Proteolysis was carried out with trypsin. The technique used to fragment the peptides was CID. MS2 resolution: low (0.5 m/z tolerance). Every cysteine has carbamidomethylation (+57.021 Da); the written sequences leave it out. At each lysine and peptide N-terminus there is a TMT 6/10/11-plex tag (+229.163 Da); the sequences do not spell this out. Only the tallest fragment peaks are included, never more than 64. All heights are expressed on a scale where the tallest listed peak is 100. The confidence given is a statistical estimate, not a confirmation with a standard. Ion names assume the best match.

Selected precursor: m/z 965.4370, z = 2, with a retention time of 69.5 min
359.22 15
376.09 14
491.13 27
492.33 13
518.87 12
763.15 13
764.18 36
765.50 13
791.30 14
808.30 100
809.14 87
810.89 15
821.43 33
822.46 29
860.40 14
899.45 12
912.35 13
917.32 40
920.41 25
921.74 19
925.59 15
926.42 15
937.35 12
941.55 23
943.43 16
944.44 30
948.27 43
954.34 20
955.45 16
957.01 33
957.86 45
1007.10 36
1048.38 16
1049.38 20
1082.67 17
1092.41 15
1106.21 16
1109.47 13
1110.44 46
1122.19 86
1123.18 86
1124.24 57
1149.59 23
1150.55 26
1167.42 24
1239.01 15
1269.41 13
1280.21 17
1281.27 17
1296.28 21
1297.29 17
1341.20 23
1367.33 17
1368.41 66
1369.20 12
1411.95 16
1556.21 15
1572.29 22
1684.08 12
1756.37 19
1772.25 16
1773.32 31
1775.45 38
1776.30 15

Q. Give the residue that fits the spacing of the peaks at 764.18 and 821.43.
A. The gap comes to 57.25. The residue that fits is glycine (G), residue mass 57.02.

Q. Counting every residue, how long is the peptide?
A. It contains 15 residues.

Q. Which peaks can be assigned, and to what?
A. 359.22 = b1, 491.13 = a2, 764.18 = b4, 791.30 = y7-NH3, 808.30 = y7, 821.43 = b5, 860.40 = b6-H2O, 1007.10 = b7, 1092.41 = y10-NH3, 1109.47 = y10, 1122.19 = b8, 1269.41 = b9

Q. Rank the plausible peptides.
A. ECMNGGEDFASQVTR (confident)

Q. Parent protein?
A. Astrotactin-1 (ASTN1, O14525, Homo sapiens), residues 256 to 270 (not unique: other genes encoding it, 1).